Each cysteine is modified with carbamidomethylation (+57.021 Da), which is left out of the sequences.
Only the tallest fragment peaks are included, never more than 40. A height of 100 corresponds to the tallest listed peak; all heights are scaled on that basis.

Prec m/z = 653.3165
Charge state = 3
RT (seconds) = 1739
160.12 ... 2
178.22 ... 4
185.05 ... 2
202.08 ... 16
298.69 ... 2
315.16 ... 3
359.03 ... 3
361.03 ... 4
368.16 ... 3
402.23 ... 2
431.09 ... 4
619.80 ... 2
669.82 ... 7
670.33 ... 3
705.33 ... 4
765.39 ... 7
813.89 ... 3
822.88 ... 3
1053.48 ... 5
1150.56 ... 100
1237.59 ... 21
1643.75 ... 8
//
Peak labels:
ion	m/z
y6+	765.39
y11+	1150.56
y12+	1237.59
y13++	669.82
y16+	1643.75
b2+	202.08
b3+	315.16
y16-NH3++	813.89
b2-NH3+	185.05
b15-H2O++	705.33
Proposed peptides:
- SNISFATSPGGSSPHELNR	good, 90%
PTMs: none; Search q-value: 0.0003; From protein: Nucleoporin Nup35 (Nup35, Q9VWS2); Position in protein: 46-64; Taxon: Drosophila melanogaster; Observed mass: 1956.928 Da; Residues the ladder does not order: S1-N2, S4-A6, P9-S13, P14-R19

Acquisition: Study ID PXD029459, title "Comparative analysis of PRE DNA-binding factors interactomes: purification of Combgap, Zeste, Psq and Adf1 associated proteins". Derived from Drosophila melanogaster. Digest: trypsin. Data acquired on Orbitrap Fusion Lumos.